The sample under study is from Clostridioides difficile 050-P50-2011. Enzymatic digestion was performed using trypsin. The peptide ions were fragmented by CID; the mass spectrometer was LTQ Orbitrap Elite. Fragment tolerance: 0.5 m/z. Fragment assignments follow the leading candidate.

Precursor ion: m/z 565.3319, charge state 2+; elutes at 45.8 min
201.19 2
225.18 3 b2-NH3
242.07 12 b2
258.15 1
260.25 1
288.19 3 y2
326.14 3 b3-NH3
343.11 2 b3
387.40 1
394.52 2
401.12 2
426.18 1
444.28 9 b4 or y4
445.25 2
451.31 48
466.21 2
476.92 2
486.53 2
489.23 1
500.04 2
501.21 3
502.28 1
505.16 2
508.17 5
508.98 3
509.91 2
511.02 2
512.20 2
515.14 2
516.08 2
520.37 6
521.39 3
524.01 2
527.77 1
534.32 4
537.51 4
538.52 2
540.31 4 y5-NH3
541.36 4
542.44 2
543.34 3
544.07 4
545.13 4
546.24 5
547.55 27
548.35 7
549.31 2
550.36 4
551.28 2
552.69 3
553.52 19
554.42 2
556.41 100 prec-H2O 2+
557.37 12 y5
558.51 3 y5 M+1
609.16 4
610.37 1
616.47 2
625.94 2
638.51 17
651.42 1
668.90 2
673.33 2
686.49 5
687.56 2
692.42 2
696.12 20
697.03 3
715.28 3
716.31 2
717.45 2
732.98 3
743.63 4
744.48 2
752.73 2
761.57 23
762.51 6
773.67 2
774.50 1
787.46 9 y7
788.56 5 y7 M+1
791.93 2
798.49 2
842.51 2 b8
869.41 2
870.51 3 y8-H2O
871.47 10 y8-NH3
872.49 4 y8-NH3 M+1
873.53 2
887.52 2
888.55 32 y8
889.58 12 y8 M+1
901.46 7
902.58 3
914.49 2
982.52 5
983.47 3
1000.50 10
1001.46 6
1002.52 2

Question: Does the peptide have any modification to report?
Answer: No, none to report.

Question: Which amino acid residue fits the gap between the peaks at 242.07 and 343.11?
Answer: The spacing comes out at 101.04. That corresponds to threonine (T), residue mass 101.05.

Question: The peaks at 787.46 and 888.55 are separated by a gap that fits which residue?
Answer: Spacing 101.09 -> threonine (T), residue mass 101.05.

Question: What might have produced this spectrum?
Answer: LQTTELGVIR
Estimated probability: 0.99

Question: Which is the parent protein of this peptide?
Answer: Protein of uncharacterized function (DUF3781) (NCTC13307_04177, A0A381KK94), residues 12 to 21.

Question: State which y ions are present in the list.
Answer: y2, y5, y7 and y8.

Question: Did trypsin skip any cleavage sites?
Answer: Missed cleavages: none.